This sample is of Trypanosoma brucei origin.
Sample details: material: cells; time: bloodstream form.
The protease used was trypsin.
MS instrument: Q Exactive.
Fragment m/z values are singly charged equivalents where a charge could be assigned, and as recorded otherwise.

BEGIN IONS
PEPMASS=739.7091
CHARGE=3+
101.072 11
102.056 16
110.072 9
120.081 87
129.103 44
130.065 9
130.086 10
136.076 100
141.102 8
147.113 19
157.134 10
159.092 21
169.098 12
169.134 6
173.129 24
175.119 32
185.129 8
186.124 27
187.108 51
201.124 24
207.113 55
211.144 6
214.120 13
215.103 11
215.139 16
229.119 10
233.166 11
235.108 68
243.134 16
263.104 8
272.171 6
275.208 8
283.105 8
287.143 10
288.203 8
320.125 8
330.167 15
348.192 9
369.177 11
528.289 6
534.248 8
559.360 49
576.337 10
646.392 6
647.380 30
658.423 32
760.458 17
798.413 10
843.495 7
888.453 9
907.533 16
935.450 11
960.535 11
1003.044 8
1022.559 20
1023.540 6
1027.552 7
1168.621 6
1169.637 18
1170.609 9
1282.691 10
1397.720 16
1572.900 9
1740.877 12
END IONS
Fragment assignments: 102.056 is Imm-E | 120.081 is Imm-F | 129.103 is y1-H2O | 130.086 is y1-NH3 | 136.076 is Imm-Y | 147.113 is y1 | 157.134 is int(AL-CO) | 185.129 is int(AL) | 187.108 is int(N[+0.9840]V-CO) | 201.124 is int(DL-CO) | 207.113 is a2 | 215.103 is int(N[+0.9840]V) | 215.139 is int(LE-CO) | 229.119 is int(DL) | 235.108 is b2 | 243.134 is int(LE) | 263.104 is int(FD) | 275.208 is y2 | 330.167 is int(TDL) | 348.192 is b3 | 534.248 is b5 | 576.337 is y5 | 647.380 is y6 | 760.458 is y7 | 907.533 is y8 | 935.450 is y17²⁺ | 1022.559 is y9 | 1169.637 is y10 | 1282.691 is y11 | 1397.720 is y12 | 1740.877 is y16
Leading candidate: YALEGNATDLFDFIASN[+0.9840]VKK [0.95]
Calculated mass: 2216.1001 Da; Precursor error: +2.4 ppm; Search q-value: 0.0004; Neutral mass: 2216.105 Da